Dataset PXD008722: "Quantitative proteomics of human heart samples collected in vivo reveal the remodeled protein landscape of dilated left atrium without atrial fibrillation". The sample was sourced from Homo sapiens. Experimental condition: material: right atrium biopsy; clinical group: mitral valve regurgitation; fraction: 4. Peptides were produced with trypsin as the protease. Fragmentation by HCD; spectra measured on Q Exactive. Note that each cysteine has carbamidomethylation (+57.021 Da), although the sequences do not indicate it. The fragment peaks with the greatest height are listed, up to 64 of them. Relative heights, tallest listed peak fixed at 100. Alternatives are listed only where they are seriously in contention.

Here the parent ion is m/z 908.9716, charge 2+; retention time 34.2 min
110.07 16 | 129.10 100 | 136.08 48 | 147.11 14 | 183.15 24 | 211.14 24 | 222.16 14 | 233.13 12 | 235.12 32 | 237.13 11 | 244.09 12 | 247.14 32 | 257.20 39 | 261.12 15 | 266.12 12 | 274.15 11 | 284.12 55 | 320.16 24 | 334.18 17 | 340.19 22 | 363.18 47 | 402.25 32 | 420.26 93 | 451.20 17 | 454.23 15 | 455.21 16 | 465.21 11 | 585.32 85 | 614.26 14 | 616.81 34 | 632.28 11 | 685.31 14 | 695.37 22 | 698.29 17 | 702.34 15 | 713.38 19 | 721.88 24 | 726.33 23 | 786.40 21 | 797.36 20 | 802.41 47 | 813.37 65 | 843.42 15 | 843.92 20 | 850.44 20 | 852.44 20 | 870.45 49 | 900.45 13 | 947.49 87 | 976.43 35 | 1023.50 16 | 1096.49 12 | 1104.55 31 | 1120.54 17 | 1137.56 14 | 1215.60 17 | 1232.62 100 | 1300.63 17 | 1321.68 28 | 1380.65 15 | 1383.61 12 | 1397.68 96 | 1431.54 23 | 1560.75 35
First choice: KKYPYW(+3.99)PHQPIENL
Estimated probability: 0.90
Elemental formula: C87H125N21O22
Mass error: -1.2 ppm
Explained intensity: 70%
Cleavages seen: 11 of 13
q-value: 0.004
Protein: ATP synthase peripheral stalk subunit d, mitochondrial (ATP5PD, O75947)
Taxon: Homo sapiens
Stretches of unproven order: P10-I11
What each peak is: 1232.62 = b9; 1397.68 = y11; 420.26 = b3; 947.49 = y8; 585.32 = y5; 813.37 = int PYW(+3.99)PHQ; 870.45 = b6; 136.08 = Y immonium; 363.18 = int PHQ; 257.20 = b2; 1560.75 = y12; 616.81 = b9(2+); 235.12 = int PH; 402.25 = b3-H2O; 1104.55 = b8; 211.14 = int PI; 721.88 = b11(2+); 183.15 = int PI-CO; 695.37 = y6-H2O; 340.19 = int PIE; 786.40 = b12(2+); 843.92 = b13(2+) isotope; 850.44 = y7; 852.44 = b6-H2O; 713.38 = y6; 451.20 = int PYW(+3.99); 1300.63 = y10; 1215.60 = b9-NH3; 1120.54 = y9-NH3; 110.07 = H immonium; 454.23 = int PIEN; 261.12 = int YP; 843.42 = b13(2+); 1380.65 = y11-NH3; 614.26 = int YPYW(+3.99); 1137.56 = y9; 685.31 = int PYW(+3.99)PH; 900.45 = precursor-NH3(2+); 244.09 = int EN; 266.12 = int HQ; 233.13 = int YP-CO